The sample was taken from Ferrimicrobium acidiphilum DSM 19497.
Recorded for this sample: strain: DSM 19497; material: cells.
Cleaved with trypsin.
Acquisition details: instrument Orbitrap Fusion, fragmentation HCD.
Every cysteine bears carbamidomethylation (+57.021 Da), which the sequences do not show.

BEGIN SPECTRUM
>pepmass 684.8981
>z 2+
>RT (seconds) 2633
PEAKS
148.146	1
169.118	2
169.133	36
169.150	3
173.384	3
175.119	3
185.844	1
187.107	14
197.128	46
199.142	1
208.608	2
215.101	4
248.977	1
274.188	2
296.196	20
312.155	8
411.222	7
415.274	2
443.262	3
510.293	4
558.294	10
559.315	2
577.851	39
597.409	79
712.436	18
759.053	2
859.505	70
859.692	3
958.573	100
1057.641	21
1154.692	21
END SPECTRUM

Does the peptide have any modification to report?
Nope.

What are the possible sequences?
- DVPVVFDPLIVR [0.99]

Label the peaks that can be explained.
169.133 → int(VP-CO)
175.119 → y1
187.107 → a2
197.128 → int(VP)
199.142 → int(VV)
215.101 → b2
274.188 → y2
296.196 → int(VPV)
312.155 → b3
411.222 → b4
510.293 → b5
558.294 → int(PVVFD)
577.851 → y10^2+
597.409 → y5
712.436 → y6
859.505 → y7
958.573 → y8
1057.641 → y9
1154.692 → y10

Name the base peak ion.
The ion y8 gives the peak at m/z 958.573; it corresponds to the last 8 residues (VFDPLIVR), charge 1+.